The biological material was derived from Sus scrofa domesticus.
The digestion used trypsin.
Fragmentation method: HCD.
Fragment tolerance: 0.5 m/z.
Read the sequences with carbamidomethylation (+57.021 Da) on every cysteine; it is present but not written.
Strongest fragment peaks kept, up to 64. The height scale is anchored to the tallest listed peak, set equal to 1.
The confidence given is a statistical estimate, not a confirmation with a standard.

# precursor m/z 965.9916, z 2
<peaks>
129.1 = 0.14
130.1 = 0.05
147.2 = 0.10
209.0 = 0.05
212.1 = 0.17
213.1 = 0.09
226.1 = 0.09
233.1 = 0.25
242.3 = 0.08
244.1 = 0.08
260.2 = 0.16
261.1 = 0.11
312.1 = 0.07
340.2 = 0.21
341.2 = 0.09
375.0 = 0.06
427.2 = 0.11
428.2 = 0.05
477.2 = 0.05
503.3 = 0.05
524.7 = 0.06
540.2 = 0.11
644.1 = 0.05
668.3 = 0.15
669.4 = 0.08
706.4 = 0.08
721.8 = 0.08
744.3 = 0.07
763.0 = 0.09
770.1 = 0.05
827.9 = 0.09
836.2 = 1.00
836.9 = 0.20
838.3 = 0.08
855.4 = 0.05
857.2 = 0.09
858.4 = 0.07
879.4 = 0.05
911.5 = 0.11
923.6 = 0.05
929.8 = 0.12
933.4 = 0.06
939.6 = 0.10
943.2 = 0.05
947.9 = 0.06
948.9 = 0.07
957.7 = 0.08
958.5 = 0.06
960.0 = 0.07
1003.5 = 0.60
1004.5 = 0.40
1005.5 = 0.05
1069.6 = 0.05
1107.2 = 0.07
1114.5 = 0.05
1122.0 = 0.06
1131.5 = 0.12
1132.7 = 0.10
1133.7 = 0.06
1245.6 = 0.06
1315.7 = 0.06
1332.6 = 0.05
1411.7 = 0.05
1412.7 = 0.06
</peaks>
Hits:
  FIPNQSLKPNECQDLK (90%)
Formula: C84H135N23O27S | Bonds covered: 6 of 15 | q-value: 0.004 | Termini: one end was not made by the enzyme | Residues the ladder does not order: F1-I2, P3-L7, P9-C12, Q13-D14
Matched peaks:
836.2 y14++
1003.5 y8
1004.5 y8 isotope
233.1 a2
340.2 b3-H2O
260.2 y2
129.1 y1-H2O
1131.5 y9
261.1 b2
911.5 b8-NH3
1132.7 y9 isotope
147.2 y1
242.3 y2-H2O
244.1 b2-NH3
1412.7 b12-NH3 isotope
1411.7 b12-NH3
1114.5 y9-NH3
503.3 y4